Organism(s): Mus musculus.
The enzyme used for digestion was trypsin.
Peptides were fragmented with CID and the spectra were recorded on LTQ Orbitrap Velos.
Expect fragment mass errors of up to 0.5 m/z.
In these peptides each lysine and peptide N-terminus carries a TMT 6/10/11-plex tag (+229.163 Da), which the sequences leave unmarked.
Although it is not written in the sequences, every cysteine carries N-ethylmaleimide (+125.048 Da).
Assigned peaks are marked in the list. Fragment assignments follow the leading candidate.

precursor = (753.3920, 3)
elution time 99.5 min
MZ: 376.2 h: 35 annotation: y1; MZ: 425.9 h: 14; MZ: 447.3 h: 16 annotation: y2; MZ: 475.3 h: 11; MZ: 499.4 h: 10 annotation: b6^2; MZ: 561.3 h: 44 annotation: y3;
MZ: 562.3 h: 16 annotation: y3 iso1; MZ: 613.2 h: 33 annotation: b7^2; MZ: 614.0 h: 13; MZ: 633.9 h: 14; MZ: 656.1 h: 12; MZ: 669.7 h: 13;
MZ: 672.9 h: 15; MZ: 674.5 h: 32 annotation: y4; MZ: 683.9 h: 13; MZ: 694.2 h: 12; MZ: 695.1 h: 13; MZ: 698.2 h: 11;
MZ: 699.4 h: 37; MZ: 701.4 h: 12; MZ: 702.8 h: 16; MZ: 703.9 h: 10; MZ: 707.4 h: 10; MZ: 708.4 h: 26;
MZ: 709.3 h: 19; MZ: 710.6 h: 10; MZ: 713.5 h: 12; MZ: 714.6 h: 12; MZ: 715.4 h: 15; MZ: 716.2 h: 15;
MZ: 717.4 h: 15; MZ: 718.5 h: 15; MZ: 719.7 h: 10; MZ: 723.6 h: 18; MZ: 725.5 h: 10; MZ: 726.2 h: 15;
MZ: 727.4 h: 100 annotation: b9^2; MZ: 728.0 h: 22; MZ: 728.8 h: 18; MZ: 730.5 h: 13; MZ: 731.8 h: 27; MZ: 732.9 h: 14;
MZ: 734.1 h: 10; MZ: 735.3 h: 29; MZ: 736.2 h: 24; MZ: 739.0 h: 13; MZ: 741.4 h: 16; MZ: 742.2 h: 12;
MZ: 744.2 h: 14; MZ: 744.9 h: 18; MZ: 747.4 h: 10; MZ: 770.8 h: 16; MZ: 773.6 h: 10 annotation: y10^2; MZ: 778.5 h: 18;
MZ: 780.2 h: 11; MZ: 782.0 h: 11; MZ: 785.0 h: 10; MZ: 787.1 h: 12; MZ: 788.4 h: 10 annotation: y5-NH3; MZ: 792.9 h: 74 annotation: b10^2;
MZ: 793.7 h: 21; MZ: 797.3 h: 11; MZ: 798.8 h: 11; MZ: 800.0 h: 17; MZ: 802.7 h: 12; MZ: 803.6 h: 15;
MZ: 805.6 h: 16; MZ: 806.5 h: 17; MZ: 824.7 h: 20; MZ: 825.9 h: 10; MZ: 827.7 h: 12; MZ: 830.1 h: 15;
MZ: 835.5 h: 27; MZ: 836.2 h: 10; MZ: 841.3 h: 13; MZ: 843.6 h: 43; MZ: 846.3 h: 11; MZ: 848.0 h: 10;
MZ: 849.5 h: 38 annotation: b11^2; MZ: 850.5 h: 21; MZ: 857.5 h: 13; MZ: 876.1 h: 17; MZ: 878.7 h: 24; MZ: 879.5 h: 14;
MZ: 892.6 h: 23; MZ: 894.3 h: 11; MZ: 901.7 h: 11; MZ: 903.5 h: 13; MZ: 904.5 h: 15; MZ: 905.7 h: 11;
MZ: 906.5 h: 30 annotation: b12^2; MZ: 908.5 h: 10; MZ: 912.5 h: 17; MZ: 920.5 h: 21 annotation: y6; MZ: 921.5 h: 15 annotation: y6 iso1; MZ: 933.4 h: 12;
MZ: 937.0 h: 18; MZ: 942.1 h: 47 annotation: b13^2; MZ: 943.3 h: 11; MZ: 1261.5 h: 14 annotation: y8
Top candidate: AALCHFCIDMLNAK (high)
Modifications: only the fixed ones | Elemental formula: C95[13C]8H162N22[15N]2O26S3 | Calculated monoisotopic mass: 2257.1463 Da | Error: +3.5 ppm | Cleavages seen: 9 of 13 | Protein: Alpha-soluble NSF attachment protein (Napa, Q9DB05) | Location: 209-222 | Neutral mass: 2257.154 Da